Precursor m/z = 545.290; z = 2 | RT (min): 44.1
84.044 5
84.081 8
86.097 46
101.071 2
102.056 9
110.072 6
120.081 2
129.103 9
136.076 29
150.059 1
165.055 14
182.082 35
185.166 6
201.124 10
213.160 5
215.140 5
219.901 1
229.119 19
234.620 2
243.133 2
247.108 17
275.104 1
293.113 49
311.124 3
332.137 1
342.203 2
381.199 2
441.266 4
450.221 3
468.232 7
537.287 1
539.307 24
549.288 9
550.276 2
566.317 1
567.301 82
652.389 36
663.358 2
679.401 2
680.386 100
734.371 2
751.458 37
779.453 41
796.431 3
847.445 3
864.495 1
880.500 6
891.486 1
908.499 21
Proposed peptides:
- RSHSVIVEY (confident, 99%)
Molecular formula: C48H76N14O15
Cleavages seen: 6 of 8
Explained peaks:
| m/z | ion |
|---|---|
| 84.044 | E-H2O immonium |
| 86.097 | L/I immonium |
| 102.056 | E immonium |
| 110.072 | H immonium |
| 136.076 | Y immonium |
| 182.082 | y1 |
| 185.166 | int(VI-CO) |
| 201.124 | int(VE-CO) |
| 213.160 | int(VI) |
| 229.119 | int(VE) |
| 234.620 | b4 2+ |
| 293.113 | y2-H2O |
| 311.124 | y2 |
| 342.203 | int(IVE) |
| 381.199 | b3 |
| 450.221 | b4-H2O |
| 468.232 | b4 |
| 539.307 | a5 |
| 549.288 | b5-H2O |
| 550.276 | b5-NH3 |
| 567.301 | b5 |
| 652.389 | a6 |
| 663.358 | b6-NH3 |
| 680.386 | b6 |
| 751.458 | a7 |
| 779.453 | b7 |
| 880.500 | a8 |
| 908.499 | b8 |

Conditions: Source species: Homo sapiens. Recorded for this sample: extract: MHC class I immunoprecipitated peptides. Note that the peptides were measured with no protease digestion. Note that the instrument was orbitrap.